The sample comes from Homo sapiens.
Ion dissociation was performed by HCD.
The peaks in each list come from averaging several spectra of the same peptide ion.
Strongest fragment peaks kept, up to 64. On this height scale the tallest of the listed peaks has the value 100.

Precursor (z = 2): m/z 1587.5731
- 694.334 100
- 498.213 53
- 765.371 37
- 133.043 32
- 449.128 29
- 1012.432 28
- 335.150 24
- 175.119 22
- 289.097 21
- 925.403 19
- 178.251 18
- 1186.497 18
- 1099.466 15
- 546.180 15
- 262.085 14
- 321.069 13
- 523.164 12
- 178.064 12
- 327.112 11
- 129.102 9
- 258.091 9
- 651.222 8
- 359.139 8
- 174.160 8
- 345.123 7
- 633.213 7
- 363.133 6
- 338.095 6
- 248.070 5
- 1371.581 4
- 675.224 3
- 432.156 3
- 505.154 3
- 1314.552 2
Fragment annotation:
| m/z | ion |
|---|---|
| 133.043 | a1 |
| 175.119 | y1 |
| 248.070 | b2 |
| 258.091 | PC[Carbamidomethyl] internal |
| 262.085 | TC[Carbamidomethyl] internal |
| 289.097 | C[Carbamidomethyl]Q internal |
| 321.069 | C[Carbamidomethyl]C[Carbamidomethyl] internal |
| 335.150 | y2 |
| 359.139 | TPC[Carbamidomethyl] internal |
| 449.128 | C[Carbamidomethyl]C[Carbamidomethyl]Q internal |
| 498.213 | y3 |
| 546.180 | PC[Carbamidomethyl]C[Carbamidomethyl]Q internal |
| 694.334 | y5 |
| 765.371 | y6 |
| 925.403 | y7 |
| 1012.432 | y8 |
| 1099.466 | y9 |
| 1186.497 | y10 |
| 1314.552 | y11 |
| 1371.581 | y12 |
Proposed peptides:
1) C[Carbamidomethyl]STPC[Carbamidomethyl]C[Carbamidomethyl]QPTC[Carbamidomethyl]C[Carbamidomethyl]GSSC[Carbamidomethyl]GQSSSC[Carbamidomethyl]APVYC[Carbamidomethyl]R (0.90)
Explained intensity: 81%
Source protein: Keratin-associated protein 9-3 (KRTAP9-3, Q9BYQ3)
Protein positions: 76-102